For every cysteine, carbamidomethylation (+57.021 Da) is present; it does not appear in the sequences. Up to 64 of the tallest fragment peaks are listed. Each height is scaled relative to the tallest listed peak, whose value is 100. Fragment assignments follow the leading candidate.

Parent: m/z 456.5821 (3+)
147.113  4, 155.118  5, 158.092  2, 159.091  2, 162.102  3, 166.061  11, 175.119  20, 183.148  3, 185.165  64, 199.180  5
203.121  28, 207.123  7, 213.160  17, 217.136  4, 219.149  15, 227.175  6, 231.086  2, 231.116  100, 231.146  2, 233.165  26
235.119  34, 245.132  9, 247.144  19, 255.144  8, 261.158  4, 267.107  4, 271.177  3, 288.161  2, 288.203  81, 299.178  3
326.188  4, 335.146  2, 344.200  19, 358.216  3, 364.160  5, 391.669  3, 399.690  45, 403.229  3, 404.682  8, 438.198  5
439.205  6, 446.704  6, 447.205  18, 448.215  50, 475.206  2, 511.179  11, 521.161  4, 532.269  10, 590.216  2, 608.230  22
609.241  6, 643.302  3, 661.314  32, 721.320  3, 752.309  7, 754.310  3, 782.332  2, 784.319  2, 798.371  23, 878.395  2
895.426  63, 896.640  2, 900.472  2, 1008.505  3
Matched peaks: 175.119 y1, 288.203 y2, 403.229 y3, 532.269 y4, 661.314 y5, 798.371 y6, 399.690 y6^2+, 895.426 y7, 448.215 y7^2+, 1008.505 y8, 213.160 b2, 158.092 y1-17, 271.177 y2-17, 643.302 y5-18, 878.395 y7-17, 185.165 a2, 207.123 internal PH-28, 219.149 internal VF-28, 233.165 internal FL-28, 235.119 internal PH, 247.144 internal VF, 261.158 internal FL, 267.107 internal HE, 364.160 internal PHE, 511.179 internal HEED, 608.230 internal PHEED
Best candidate: IVFLPHEEDLR
Confidence: secure
Modified residues: none
Molecular formula: C63H98N16O18
Calculated monoisotopic mass: 1366.7245 Da
Precursor error: -0.0 ppm
Intensity explained: 65%
Protein match: alanine transaminase (aatA, Q1LLY0)
Residues: 423-433
Species: Cupriavidus metallidurans
Precursor neutral mass: 1366.724 Da

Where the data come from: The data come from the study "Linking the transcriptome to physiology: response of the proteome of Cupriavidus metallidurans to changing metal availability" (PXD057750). Source species: Cupriavidus metallidurans CH34. Recorded for this sample: medium: Tris-buffered mineral salt medium with sodium gluconate. Peptides were produced with trypsin as the protease. For these measurements the instrument was Orbitrap Exploris 480 and fragmentation was done by HCD.